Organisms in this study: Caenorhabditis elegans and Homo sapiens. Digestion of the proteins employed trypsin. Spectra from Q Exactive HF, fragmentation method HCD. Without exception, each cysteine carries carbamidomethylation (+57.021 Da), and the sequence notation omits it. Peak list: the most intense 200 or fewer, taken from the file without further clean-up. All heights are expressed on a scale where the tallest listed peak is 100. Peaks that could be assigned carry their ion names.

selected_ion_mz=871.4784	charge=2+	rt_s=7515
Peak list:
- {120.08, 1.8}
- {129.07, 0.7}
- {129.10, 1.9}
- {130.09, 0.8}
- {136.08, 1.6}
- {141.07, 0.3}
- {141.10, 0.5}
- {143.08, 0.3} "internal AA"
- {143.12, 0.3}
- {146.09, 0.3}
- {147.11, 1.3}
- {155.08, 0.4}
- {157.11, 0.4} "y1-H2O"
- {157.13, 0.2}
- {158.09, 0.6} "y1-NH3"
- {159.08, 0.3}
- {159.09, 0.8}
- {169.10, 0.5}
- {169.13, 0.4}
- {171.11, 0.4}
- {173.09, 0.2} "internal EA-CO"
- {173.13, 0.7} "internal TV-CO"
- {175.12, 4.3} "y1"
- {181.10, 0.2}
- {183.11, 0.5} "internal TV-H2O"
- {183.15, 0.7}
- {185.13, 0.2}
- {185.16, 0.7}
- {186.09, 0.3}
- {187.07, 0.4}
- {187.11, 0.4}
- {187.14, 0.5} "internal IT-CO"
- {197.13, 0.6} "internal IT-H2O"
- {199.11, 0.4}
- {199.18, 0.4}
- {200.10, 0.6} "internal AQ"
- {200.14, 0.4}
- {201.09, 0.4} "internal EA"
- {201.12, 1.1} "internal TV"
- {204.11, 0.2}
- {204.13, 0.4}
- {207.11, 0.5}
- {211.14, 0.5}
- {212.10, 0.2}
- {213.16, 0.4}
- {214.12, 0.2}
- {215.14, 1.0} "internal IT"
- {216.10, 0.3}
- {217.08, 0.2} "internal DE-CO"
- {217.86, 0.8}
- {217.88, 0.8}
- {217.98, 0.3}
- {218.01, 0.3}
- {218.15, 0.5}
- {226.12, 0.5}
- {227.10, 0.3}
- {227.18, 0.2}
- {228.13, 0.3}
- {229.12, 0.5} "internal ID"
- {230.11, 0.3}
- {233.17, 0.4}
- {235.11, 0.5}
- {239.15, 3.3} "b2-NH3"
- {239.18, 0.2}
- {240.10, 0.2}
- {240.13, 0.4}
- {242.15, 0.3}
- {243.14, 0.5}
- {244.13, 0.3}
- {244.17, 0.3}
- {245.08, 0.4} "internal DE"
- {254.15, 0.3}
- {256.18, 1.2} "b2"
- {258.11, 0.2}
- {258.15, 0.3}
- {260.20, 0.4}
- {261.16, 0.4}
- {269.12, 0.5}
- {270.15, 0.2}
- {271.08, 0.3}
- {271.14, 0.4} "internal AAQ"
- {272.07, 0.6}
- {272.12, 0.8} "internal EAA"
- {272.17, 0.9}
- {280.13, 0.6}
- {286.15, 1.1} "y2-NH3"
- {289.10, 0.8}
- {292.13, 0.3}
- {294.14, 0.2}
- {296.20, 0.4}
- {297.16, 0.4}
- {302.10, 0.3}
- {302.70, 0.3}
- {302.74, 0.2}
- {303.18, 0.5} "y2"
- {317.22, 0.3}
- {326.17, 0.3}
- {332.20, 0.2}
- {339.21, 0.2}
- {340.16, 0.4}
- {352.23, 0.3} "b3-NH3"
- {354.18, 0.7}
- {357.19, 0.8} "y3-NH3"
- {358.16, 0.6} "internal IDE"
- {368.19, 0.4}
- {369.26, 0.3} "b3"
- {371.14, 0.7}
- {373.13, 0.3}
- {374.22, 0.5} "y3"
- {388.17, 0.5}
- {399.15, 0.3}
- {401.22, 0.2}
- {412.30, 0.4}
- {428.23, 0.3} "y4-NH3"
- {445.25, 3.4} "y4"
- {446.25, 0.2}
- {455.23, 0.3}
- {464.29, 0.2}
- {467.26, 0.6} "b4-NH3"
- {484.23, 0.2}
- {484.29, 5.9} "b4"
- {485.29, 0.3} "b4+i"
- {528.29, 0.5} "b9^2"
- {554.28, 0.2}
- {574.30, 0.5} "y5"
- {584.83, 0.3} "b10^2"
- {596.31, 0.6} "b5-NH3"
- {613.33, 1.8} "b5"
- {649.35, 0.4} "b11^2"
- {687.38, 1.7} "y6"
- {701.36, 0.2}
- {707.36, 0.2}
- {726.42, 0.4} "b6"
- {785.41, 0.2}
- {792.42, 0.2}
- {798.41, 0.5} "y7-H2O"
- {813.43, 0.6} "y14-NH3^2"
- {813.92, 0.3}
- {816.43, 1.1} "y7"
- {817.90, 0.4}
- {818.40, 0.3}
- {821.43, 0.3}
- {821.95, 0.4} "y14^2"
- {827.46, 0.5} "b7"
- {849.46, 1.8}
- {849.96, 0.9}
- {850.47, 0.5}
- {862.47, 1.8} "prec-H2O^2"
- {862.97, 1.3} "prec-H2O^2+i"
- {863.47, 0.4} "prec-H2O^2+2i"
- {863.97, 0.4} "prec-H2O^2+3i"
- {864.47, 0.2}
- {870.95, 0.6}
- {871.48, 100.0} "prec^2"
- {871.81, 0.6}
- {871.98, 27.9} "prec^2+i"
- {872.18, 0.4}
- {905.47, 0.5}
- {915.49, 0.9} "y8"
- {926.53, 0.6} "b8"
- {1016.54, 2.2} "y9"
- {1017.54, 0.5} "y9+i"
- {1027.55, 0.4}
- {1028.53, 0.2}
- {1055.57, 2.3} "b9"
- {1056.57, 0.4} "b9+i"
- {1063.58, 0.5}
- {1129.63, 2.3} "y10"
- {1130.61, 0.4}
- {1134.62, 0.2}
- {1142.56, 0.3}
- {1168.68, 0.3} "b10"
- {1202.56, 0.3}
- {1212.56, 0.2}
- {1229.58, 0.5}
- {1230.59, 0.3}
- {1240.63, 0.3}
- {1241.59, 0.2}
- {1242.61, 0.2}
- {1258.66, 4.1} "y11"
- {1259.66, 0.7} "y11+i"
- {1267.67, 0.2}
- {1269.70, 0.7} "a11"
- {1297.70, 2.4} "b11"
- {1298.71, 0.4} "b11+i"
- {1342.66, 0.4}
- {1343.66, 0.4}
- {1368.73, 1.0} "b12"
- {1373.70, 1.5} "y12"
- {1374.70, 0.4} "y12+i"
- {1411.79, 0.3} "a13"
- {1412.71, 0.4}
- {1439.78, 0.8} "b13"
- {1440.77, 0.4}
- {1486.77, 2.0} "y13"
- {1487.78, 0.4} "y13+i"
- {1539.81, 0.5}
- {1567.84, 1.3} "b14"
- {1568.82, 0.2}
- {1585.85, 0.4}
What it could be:
- VRIDEITVELEAAQR (confidence 99%)
Monoisotopic mass: 1740.9370 Da | Error: +3.0 ppm | Matched intensity: 78% | Cleavages seen: 14 of 14 | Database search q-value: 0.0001 | Protein's organism: Caenorhabditis elegans | Measured neutral mass: 1740.942 Da
Another precursor seems to contribute: YAGEDAAGAAAESLFVAK/2 at m/z 870.93, with y1 = 147.11 | y2 = 218.15 | b2 = 235.11 | b3 = 292.13 | y3 = 317.22 | y4 = 464.29 | y11 = 1063.58 | y12 = 1134.62